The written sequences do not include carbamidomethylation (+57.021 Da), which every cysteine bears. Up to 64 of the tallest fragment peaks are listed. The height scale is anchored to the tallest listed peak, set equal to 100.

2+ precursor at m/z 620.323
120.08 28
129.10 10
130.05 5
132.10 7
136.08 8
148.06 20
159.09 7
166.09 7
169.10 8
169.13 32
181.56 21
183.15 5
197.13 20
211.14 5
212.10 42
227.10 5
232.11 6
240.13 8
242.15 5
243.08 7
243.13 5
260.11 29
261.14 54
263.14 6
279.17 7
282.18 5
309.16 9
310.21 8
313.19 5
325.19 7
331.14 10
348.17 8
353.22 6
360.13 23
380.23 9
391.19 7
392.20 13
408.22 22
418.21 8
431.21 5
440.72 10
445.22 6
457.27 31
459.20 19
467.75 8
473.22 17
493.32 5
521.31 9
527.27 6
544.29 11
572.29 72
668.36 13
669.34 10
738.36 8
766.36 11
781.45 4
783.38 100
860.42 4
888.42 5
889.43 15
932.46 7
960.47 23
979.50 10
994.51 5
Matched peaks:
130.05	y1-H2O
148.06	y1
169.13	int PV-CO
183.15	int LP-CO
197.13	int PV
211.14	int LP
212.10	int PN
232.11	a2
242.15	int QL
243.13	y2-H2O
260.11	b2
261.14	y2
309.16	int PNP
310.21	int PVL
313.19	int AQL
325.19	int LPN
331.14	b3
360.13	int CAQ
408.22	int PNPV
431.21	a4
457.27	y4
459.20	b4
473.22	int CAQL
521.31	int PNPVL
544.29	a5
572.29	b5
668.36	y6
669.34	b6
766.36	b7-NH3
781.45	y7
783.38	b7
979.50	b9
First choice: VCAQLPNPVLE (confidence 0.99)
Formula: C54H90N14O17S; Bonds covered: 8 of 10; Source protein: EH domain-containing protein 3 (EHD3, Q9NZN3); Position in protein: 137-147; Organism: Homo sapiens; Precursor neutral mass: 1238.631 Da; Order not fixed by the main ion series: V1-C2, P8-V9

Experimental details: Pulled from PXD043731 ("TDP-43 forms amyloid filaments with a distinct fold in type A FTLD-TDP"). Taxon: Homo sapiens. Digestion protease: chymotrypsin. Instrument used: Orbitrap Eclipse. Fragmentation used: HCD.